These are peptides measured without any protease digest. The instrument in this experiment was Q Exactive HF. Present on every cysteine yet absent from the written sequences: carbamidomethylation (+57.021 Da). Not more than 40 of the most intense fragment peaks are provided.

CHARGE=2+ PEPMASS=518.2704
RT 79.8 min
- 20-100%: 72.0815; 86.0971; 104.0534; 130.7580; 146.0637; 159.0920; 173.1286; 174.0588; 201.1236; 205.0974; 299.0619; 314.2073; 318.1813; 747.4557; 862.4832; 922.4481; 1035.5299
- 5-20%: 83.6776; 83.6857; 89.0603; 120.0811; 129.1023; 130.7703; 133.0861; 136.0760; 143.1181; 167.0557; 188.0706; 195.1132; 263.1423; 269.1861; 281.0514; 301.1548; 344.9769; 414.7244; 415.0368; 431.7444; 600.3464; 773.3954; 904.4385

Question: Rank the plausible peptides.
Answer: (+42.01)-MDSLRKML
Probability: 98%

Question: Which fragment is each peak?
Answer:
y2	263.1423
y6	747.4557
y7	862.4832
y7^2+	431.7444
b1	174.0588
b6	773.3954
b7	904.4385
a1	146.0637
precursor	1035.5299
imm(L/I)	86.0971
imm(M)	104.0534

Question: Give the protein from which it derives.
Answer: Ubiquinol-cytochrome-c reductase complex assembly factor 3 (UQCC3, Q6UW78), residues 1 to 8.